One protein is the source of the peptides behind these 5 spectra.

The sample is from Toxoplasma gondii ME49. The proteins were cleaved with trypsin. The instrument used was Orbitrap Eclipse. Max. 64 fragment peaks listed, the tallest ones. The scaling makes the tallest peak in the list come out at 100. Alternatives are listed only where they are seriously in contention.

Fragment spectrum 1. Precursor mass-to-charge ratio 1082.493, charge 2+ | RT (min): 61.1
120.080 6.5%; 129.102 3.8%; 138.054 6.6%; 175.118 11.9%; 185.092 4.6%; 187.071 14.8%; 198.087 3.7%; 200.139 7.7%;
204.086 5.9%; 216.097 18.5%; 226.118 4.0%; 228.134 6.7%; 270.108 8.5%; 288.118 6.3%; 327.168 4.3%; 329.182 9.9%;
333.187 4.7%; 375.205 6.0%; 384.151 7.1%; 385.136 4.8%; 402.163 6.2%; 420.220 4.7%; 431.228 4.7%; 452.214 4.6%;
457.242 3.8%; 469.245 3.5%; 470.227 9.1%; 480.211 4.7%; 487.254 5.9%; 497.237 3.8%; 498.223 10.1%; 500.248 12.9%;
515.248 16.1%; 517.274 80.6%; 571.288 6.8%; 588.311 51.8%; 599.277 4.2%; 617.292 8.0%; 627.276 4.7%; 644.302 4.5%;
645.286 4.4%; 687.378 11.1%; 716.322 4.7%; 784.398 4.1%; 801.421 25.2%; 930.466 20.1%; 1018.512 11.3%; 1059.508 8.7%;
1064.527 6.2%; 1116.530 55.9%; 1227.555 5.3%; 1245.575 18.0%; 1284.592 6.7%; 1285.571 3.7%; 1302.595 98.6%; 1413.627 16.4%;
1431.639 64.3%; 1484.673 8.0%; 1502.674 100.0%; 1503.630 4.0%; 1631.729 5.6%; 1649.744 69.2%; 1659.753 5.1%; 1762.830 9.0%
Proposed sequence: GETNLFAEGEGEENVAPSGTR
Estimated confidence: confident, 99%
Marked peaks: 120.080 (F immonium); 175.118 (y1); 185.092 (internal-PS); 187.071 (b2); 198.087 (internal-TN-18); 200.139 (internal-NL-28); 216.097 (internal-TN); 228.134 (internal-NL); 270.108 (b3-18); 288.118 (b3); 329.182 (internal-TNL); 333.187 (y3); 375.205 (internal-NLF); 384.151 (b4-18); 385.136 (b4-17); 402.163 (b4); 420.220 (y4); 487.254 (a5); 497.237 (b5-18); 498.223 (b5-17); 500.248 (y5-17); 515.248 (b5); 517.274 (y5); 571.288 (y6-17); 588.311 (y6); 644.302 (b6-18); 645.286 (b6-17); 687.378 (y7); 716.322 (y14(2+)); 784.398 (y8-17); 801.421 (y8); 930.466 (y9); 1059.508 (y10); 1116.530 (y11); 1227.555 (y12-18); 1245.575 (y12); 1284.592 (y13-18); 1285.571 (y13-17); 1302.595 (y13); 1413.627 (y14-18); 1431.639 (y14); 1484.673 (y15-18); 1502.674 (y15); 1631.729 (y16-18); 1649.744 (y16); 1762.830 (y17)

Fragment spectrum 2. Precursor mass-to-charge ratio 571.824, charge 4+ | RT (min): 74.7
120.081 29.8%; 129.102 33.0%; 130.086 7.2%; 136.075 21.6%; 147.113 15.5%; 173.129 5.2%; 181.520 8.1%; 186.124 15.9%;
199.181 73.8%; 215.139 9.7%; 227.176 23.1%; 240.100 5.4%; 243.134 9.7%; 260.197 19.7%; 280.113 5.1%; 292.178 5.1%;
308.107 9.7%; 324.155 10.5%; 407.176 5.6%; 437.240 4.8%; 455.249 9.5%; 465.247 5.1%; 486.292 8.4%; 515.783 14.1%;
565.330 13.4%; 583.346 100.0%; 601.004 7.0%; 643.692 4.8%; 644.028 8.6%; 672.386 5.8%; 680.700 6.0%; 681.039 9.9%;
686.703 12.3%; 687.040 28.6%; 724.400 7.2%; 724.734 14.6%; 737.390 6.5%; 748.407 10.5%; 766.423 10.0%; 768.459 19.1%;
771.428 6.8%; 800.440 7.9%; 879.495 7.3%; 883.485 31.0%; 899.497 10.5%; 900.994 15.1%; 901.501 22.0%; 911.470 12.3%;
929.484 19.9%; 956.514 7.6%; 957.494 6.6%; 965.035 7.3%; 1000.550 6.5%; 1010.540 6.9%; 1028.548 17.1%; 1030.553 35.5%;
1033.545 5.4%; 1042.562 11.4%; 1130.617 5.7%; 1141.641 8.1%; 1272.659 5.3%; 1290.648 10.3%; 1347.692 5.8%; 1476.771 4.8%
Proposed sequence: LLEQGVRPVYVFDGKPPELK
Estimated confidence: confident, 99%
Marked peaks: 120.081 (F immonium); 129.102 (y1-18); 130.086 (y1-17); 136.075 (Y immonium); 147.113 (y1); 186.124 (internal-GK); 199.181 (a2); 215.139 (internal-LE-28); 227.176 (b2); 243.134 (internal-LE); 260.197 (y2); 292.178 (y5(2+)); 324.155 (internal-PPE); 437.240 (internal-PPEL); 486.292 (y4); 515.783 (y9(2+)); 565.330 (y5-18); 583.346 (y5); 601.004 (y16(3+)); 643.692 (y17(3+)); 644.028 (y17(3+) M+1); 686.703 (y18(3+)); 687.040 (y18(3+) M+1); 724.400 (y19(3+)); 724.734 (y19(3+) M+1); 768.459 (y7); 883.485 (y8); 900.994 (y16(2+)); 901.501 (y16(2+) M+1); 956.514 (y17-17(2+)); 965.035 (y17(2+)); 1030.553 (y9)

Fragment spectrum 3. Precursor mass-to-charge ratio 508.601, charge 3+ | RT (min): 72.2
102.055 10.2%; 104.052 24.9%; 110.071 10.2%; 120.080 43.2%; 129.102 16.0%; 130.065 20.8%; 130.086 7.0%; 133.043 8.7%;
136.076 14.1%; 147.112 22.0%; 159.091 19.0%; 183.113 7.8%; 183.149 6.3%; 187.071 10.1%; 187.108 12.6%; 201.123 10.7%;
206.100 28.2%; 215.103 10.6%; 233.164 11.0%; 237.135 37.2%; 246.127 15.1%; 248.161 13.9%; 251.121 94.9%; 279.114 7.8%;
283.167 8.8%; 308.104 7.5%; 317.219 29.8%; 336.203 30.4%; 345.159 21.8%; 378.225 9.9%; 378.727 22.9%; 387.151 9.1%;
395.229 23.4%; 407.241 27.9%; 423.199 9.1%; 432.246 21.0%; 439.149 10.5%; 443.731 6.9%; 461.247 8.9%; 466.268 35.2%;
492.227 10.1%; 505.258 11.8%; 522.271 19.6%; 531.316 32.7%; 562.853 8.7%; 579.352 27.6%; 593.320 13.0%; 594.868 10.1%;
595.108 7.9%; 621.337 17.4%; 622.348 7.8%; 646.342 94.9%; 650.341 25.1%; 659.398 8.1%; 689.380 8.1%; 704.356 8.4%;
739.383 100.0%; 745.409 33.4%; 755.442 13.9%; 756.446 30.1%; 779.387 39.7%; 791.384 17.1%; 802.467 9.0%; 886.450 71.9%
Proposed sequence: VHVAWGEVDVDGLK
Estimated confidence: confident, 99%
Marked peaks: 102.055 (E immonium); 110.071 (H immonium); 129.102 (y1-18); 130.086 (y1-17); 147.112 (y1); 159.091 (W immonium); 237.135 (b2); 317.219 (y3); 336.203 (b3); 387.151 (internal-DVDG); 407.241 (b4); 432.246 (y4); 531.316 (y5); 593.320 (b5); 622.348 (a6); 646.342 (y6); 650.341 (b6); 704.356 (y13-17(2+)); 745.409 (y7); 779.387 (b7)
Another precursor seems to contribute: MFC[+57.0215]IAFTK, 2+, precursor 509.25. Ions: 248.161 (y2); 279.114 (b2); 395.229 (y3); 439.149 (b3); 466.268 (y4); 579.352 (y5); 739.383 (y6); 886.450 (y7)

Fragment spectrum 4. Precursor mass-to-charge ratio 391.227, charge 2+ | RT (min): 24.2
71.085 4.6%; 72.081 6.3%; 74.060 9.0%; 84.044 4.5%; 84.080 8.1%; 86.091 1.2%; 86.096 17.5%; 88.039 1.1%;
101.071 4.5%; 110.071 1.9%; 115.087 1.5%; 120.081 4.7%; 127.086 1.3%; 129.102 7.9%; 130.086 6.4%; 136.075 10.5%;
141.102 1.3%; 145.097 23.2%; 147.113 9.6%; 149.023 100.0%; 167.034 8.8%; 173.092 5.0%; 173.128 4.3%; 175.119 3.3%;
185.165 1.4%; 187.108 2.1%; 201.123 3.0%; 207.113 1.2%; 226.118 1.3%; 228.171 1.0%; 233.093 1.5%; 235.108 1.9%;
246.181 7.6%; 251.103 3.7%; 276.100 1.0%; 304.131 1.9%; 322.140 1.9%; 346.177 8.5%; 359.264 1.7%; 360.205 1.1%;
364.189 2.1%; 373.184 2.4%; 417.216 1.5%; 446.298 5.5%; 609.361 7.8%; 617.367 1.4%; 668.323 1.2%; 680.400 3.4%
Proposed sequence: TAYSLVK
Estimated confidence: confident, 99%
Marked peaks: 72.081 (V immonium); 74.060 (a1); 84.080 (K-17 immonium); 86.096 (L/I immonium); 129.102 (y1-18); 130.086 (y1-17); 136.075 (Y immonium); 145.097 (a2); 147.113 (y1); 173.092 (b2); 228.171 (y2-18); 246.181 (y2); 304.131 (internal-AYS-18); 322.140 (internal-AYS); 346.177 (internal-YSL-18); 359.264 (y3); 364.189 (internal-YSL); 446.298 (y4); 609.361 (y5); 680.400 (y6)

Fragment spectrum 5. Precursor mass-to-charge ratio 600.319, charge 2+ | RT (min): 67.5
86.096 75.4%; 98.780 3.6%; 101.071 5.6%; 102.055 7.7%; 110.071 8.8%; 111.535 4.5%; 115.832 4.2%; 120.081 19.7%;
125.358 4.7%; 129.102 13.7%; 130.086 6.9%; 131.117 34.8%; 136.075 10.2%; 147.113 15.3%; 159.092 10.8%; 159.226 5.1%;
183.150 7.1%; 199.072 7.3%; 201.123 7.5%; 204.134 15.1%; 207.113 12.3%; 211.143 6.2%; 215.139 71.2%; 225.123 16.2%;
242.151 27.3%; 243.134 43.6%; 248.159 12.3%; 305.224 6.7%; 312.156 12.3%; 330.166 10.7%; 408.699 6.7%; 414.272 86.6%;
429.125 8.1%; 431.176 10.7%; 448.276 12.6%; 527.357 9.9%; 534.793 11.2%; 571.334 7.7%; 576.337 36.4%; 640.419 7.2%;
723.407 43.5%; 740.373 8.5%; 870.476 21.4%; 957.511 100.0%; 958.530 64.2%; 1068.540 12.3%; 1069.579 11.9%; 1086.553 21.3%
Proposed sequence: LESFFGATVTK
Estimated confidence: confident, 99%
Marked peaks: 86.096 (L/I immonium); 102.055 (E immonium); 120.081 (F immonium); 129.102 (y1-18); 130.086 (y1-17); 147.113 (y1); 201.123 (internal-TV); 215.139 (a2); 225.123 (b2-18); 243.134 (b2); 248.159 (y2); 312.156 (b3-18); 330.166 (b3); 448.276 (y4); 576.337 (y6); 723.407 (y7); 870.476 (y8); 957.511 (y9); 1068.540 (y10-18); 1086.553 (y10)

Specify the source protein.
Flap endonuclease 1 (TGME49_251620, A0A125YP07).

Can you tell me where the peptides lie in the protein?
LLEQGVRPVYVFDGKPPELK (76-95), TAYSLVK (255-261), VHVAWGEVDVDGLK (302-315), LESFFGATVTK (348-358), GETNLFAEGEGEENVAPSGTR (530-550).

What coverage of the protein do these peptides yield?
Together they cover 73 out of 552 residues (13%).